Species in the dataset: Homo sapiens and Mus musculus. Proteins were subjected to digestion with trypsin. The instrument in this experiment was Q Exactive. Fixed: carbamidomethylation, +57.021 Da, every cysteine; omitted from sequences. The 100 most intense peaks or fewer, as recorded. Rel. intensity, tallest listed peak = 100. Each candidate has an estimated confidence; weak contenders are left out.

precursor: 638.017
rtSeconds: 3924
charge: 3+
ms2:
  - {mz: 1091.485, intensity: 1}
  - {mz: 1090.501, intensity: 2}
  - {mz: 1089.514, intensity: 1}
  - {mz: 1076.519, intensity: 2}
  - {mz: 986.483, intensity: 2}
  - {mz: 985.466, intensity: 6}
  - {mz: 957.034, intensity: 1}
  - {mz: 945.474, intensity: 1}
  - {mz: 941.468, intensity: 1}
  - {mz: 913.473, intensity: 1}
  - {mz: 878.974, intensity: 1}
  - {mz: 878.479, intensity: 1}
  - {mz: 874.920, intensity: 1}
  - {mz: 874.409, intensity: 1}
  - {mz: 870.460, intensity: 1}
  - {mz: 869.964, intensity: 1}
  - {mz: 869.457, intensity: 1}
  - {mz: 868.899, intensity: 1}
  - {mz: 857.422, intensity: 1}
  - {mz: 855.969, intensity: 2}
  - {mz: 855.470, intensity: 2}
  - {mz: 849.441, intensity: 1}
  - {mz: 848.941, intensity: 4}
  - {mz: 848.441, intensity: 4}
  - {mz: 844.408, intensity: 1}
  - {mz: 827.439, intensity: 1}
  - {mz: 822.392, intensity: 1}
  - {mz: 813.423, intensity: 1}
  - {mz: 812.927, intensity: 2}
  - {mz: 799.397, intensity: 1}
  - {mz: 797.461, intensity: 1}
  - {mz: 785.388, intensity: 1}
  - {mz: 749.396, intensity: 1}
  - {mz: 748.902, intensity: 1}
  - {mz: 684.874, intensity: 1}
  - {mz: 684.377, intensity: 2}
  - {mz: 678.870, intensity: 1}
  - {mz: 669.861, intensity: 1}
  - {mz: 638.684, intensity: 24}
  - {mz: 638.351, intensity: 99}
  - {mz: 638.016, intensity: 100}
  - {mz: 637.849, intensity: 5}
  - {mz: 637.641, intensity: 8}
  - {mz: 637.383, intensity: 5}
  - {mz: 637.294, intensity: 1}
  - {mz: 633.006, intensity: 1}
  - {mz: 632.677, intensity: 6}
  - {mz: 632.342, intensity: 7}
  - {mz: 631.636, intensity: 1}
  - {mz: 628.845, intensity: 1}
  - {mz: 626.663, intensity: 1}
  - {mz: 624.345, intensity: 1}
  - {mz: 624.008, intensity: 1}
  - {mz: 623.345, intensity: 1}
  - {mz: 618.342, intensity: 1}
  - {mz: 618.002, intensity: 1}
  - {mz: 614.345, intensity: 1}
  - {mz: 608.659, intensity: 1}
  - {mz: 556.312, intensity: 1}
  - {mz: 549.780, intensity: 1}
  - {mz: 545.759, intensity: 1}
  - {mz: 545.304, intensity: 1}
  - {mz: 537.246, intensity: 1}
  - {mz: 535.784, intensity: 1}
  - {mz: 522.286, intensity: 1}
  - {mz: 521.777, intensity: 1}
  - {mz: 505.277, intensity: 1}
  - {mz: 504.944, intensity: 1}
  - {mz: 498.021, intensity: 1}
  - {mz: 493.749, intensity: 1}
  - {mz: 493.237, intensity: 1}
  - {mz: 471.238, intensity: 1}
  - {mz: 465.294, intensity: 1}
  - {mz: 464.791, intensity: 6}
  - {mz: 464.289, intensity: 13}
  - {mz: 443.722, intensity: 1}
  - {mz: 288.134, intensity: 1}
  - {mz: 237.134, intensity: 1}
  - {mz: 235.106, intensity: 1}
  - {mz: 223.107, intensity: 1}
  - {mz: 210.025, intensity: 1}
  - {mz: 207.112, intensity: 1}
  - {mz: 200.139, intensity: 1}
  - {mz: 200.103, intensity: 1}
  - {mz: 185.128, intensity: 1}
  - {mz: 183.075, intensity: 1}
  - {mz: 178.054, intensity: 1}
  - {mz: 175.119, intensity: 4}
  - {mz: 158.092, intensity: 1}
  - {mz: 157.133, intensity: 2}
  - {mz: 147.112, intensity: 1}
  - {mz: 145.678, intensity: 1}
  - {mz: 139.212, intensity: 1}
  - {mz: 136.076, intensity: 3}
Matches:
* AKAERENADIIREQIR [confident]
Mods: none | Monoisotopic mass: 1911.0286 Da | Explained intensity: 82% | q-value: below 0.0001 | Precursor neutral mass: 1911.029 Da
Labelled peaks:
- 175.119: y1
- 545.304: y4
- 464.289: y7^2+
- 614.345: y10^2+
- 678.870: y11^2+
- 200.139: b2
- 556.312: b5
- 799.397: b7
- 985.466: b9
- 493.237: b9^2+
- 549.780: b10^2+
- 684.377: b12^2+
- 748.902: b13^2+
- 812.927: b14^2+
- 869.457: b15^2+
- 158.092: y1-NH3
- 797.461: y6-NH3
- 669.861: y11-H2O^2+
- 848.441: y14-NH3^2+
- 632.342: precursor-NH3^3+
- 638.016: precursor^3+
- 464.791: y7^2+ 13C
- 465.294: y7^2+ 13C2
- 632.677: precursor-NH3^3+ 13C
- 633.006: precursor-NH3^3+ 13C2
- 638.351: precursor^3+ 13C
- 638.684: precursor^3+ 13C2
- 684.874: b12^2+ 13C
- 813.423: b14^2+ 13C
- 848.941: y14-NH3^2+ 13C
- 849.441: y14-NH3^2+ 13C2
- 869.964: b15^2+ 13C
- 870.460: b15^2+ 13C2